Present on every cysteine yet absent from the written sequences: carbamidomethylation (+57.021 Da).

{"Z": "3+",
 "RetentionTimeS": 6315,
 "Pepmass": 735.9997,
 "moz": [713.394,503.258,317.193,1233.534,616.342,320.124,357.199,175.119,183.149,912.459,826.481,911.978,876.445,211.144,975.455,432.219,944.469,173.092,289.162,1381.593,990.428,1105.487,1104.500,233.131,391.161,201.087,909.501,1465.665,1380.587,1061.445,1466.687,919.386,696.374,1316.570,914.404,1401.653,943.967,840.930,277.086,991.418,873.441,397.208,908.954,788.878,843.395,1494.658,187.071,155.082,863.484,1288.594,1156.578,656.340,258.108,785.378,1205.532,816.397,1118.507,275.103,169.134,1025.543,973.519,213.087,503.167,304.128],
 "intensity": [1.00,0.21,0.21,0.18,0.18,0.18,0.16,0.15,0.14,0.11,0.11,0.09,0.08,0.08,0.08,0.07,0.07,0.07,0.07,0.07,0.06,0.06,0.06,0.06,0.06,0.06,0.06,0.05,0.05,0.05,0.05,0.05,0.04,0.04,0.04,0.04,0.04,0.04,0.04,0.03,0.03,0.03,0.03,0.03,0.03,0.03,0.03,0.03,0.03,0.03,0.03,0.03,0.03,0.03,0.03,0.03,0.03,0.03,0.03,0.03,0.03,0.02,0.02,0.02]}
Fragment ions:
175.119  y1 +R
289.162  y3 +GG
503.258  y5 +VD
616.342  y6 +L
1025.543  y9 +YFV
1156.578  y10 +M
788.878  y14++
201.087  b2 +AE
258.108  b3 +G
173.092  a2
Proposed peptides:
  AEGEQDGPEHMYFVLVDGGR | 90%
Modified residues: none
Chemical formula: C95H140N26O33S
Intensity explained: 17%
Cleavages seen: 9 of 19
Protein's organism: Cupriavidus metallidurans
Precursor neutral mass: 2204.977 Da
Further peaks fit a co-eluting peptide: DGFAALREDEEM(+15.99)LPLADAAR, charge 3, m/z 736.02; its peaks: y3 317.193, b3 320.124, b4 391.161, y4 432.219, y7 713.394, y8 826.481, y9 973.519, b9 975.455, b10 1104.500, b11 1233.534

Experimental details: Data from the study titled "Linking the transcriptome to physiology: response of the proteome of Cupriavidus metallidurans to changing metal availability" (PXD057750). Taxon: Cupriavidus metallidurans CH34. The sample: medium: Tris-buffered mineral salt medium with sodium gluconate. Peptides were generated by digestion with trypsin. Instrument: Orbitrap Exploris 480; fragmentation: HCD.